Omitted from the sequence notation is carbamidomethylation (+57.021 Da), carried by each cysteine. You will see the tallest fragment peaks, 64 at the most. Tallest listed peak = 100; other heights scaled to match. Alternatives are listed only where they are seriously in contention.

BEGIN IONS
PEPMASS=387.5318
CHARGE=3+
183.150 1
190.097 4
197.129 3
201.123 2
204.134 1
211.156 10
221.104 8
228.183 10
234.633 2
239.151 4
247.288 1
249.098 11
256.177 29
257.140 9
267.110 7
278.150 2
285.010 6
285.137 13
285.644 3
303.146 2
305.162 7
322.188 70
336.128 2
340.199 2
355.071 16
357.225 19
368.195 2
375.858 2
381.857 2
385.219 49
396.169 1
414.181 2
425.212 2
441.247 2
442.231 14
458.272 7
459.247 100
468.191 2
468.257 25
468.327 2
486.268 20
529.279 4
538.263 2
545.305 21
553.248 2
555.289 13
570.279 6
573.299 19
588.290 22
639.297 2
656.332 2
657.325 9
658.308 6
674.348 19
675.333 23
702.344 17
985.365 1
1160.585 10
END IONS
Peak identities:
m/z 322.188: y2
m/z 459.247: y3
m/z 588.290: y4
m/z 256.177: b2
m/z 385.219: b3
m/z 486.268: b4
m/z 573.299: b5
m/z 702.344: b6
m/z 305.162: y2-NH3
m/z 570.279: y4-H2O
m/z 285.644: y4-H2O^2
m/z 239.151: b2-NH3
m/z 368.195: b3-NH3
m/z 468.257: b4-H2O
m/z 234.633: b4-H2O^2
m/z 555.289: b5-H2O
m/z 278.150: b5-H2O^2
m/z 228.183: a2
m/z 357.225: a3
m/z 458.272: a4
m/z 545.305: a5
m/z 674.348: a6
m/z 381.857: precursor-NH3^3
m/z 1160.585: precursor
m/z 249.098: EH-H2O internal
m/z 257.140: HF-CO internal
m/z 267.110: EH internal
m/z 285.137: HF internal
m/z 396.169: EHF-H2O internal
m/z 414.181: EHF internal
Rank 1: RVETSEHFR (confidence 99%)
Calculated mass: 1159.5734 Da; Precursor error: +0.1 ppm; Intensity explained: 80%; Bonds covered: 6 of 8; From protein: Lamina-associated polypeptide 2, isoforms beta/gamma (TMPO, P42167); Protein positions: 261-269; Species: Homo sapiens

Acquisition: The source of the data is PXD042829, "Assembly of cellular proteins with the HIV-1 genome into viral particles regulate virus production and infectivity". Taxonomy: Homo sapiens. The sample: strain: SupT1; material: whole-cell lysate; dataset: whole-cell proteome. Enzymatic digestion was performed using trypsin. Spectra from Q Exactive. The peak lists were processed by MaxQuant, which moves fragments of known charge to their 1+ m/z.